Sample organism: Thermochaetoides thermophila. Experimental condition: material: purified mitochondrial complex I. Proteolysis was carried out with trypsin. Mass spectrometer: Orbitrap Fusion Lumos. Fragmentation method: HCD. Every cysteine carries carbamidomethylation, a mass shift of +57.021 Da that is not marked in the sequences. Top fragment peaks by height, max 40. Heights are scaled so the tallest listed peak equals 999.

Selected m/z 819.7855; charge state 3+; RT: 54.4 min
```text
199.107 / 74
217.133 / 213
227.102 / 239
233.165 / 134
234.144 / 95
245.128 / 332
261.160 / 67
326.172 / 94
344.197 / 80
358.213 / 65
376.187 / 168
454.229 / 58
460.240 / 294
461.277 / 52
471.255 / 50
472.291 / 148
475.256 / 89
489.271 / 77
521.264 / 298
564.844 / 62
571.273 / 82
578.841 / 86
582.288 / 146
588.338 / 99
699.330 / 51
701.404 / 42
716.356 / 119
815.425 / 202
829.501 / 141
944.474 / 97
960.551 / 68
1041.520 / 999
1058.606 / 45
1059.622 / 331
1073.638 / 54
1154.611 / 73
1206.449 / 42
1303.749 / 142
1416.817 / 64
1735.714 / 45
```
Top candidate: FLDLVKPFVPFLPEVQQPESK
Match confidence: 0.99
Modifications: none; Formula: C119H181N25O31; Precursor error: -0.4 ppm; Matched intensity: 91%; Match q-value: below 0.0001; From protein: Translocon Sec61/SecY plug domain-containing protein (CTHT_0069570, G0SHC8); Measured neutral mass: 2456.335 Da
What each peak is: 1041.52 y9; 245.13 PF internal; 1059.62 b9; 521.26 y9^2; 460.24 y4; 227.10 PE internal; 217.13 PF-CO internal; 815.43 y7; 376.19 b3; 472.29 VKPF internal; 582.29 PEVQQ internal; 1303.75 b11; 233.17 a2; 716.36 y6; 588.34 b5; 944.47 y8; 234.14 y2; 326.17 PEV internal; 578.84 b10^2; 571.27 y5-NH3; 344.20 PFV internal; 489.27 b4; 199.11 PE-CO internal; 1154.61 y10; 960.55 b8; 261.16 b2; 358.21 PFL internal; 1416.82 b12; 454.23 PEVQ internal; 461.28 a4; 699.33 y6-NH3; 471.26 b4-H2O; 701.40 PFVPFL internal